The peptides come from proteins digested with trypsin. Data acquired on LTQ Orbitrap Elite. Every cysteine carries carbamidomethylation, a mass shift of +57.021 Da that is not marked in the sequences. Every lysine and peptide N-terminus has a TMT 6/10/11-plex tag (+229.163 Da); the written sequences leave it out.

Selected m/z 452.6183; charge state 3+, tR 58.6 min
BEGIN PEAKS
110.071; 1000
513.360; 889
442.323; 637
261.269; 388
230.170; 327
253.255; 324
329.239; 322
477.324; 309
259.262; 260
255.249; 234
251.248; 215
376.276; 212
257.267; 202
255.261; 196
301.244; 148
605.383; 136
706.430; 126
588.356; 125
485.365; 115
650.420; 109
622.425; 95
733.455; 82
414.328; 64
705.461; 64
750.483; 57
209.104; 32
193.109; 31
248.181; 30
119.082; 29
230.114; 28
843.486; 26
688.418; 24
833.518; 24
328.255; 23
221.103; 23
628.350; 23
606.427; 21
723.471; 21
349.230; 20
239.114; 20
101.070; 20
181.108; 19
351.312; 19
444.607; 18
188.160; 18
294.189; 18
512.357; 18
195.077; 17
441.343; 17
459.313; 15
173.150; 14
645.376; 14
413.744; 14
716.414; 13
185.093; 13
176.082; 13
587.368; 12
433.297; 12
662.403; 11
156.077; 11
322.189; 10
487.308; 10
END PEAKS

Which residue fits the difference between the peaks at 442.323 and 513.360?
gap=71.037; residue=alanine (A); residue mass=71.037

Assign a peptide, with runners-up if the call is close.
1. VLAHTQTK | 90%

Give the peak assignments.
101.07 = Imm-Q | 110.07 = Imm-H | 181.11 = internal AH-CO | 209.10 = internal AH | 221.10 = internal HT-H2O | 230.11 = internal TQ | 230.17 = whole tag | 239.11 = internal HT | 294.19 = y3-H2O²⁺ | 301.24 = a1 | 322.19 = internal LAH | 329.24 = b1 | 376.28 = y1 | 414.33 = a2 | 442.32 = b2 | 459.31 = y2-H2O | 477.32 = y2 | 485.37 = a3 | 513.36 = b3 | 587.37 = y3-H2O | 588.36 = y3-NH3 | 605.38 = y3 | 622.43 = a4 | 650.42 = b4 | 688.42 = y4-H2O | 706.43 = y4 | 733.46 = b5-H2O | 843.49 = y5

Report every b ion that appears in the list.
b1, b2, b3 and b4.